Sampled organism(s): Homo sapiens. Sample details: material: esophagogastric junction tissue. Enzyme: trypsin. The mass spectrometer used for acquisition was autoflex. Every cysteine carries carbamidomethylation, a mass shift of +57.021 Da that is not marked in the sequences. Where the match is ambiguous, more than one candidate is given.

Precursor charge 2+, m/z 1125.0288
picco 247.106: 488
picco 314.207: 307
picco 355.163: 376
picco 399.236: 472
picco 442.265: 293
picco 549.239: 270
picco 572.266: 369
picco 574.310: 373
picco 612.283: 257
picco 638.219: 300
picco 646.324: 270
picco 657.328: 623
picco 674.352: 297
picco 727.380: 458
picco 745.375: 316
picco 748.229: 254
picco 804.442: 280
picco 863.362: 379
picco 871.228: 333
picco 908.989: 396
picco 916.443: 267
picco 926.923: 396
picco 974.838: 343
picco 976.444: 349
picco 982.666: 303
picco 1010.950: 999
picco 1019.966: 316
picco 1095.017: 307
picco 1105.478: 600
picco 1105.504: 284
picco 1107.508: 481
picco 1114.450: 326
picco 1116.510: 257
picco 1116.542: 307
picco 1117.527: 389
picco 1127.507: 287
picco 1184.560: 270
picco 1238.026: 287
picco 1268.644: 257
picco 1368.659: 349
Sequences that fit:
1) LVTMQTAGNEVELENAADESK - 90%
Modified residues: none
Precursor mass error: -4.4 ppm
Share of listed intensity explained: 29%
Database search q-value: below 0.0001
Species: Homo sapiens
Neutral mass: 2248.043 Da
Order taken from the database: L1-T3, M4-T6, G8-N9, E10-V11, E14-A16, A17-K21
Fragment annotation:
314.21,b3
549.24,y5
657.33,b6-NH3
674.35,b6
727.38,b7-H2O
745.38,b7
863.36,y8
916.44,b9
976.44,y9
1105.50,y10
1116.51,precursor-NH3++
1368.66,b13-H2O